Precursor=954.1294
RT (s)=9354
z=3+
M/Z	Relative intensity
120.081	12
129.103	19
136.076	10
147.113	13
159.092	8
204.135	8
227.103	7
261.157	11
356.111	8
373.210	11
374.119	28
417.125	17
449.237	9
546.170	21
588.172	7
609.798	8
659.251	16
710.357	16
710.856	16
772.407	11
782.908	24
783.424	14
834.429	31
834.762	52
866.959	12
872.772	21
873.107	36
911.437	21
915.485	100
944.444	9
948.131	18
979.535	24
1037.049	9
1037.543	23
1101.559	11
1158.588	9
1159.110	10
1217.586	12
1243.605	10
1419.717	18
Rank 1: [Carbamyl]-SDNGELEDKPPAPPVRMSSTIFSTGGK
Estimated probability: 90%
Calculated monoisotopic mass: 2859.3709 Da; Mass error: -1.6 ppm; Protein match: Serine/threonine-protein kinase PAK 2 (PAK2, Q13177); Taxon: Homo sapiens; Measured neutral mass: 2859.366 Da; Order taken from the database: S1-N3, G4-L6, P11-A12, P13-F22, S23-T24
Fragment annotation: {"y18++": 915.485, "y24+++ M+1": 834.762, "y24+++": 834.429, "y19++": 979.535, "y15++": 782.908, "y1-H2O+": 129.103, "precursor-H2O+++": 948.131, "y1+": 147.113, "y17++": 866.959, "imm(F)": 120.081, "y21++": 1101.559, "y3+": 261.157, "y20++": 1037.049, "y5+": 449.237, "y2+": 204.135}

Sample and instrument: Sampled organism(s): Homo sapiens. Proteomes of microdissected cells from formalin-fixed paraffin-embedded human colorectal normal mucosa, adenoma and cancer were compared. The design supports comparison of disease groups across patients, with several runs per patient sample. Experimental condition: material: colorectal tissue, microdissected cells (FFPE); clinical group: cancer. Proteolysis was carried out with trypsin. Fragmentation by HCD.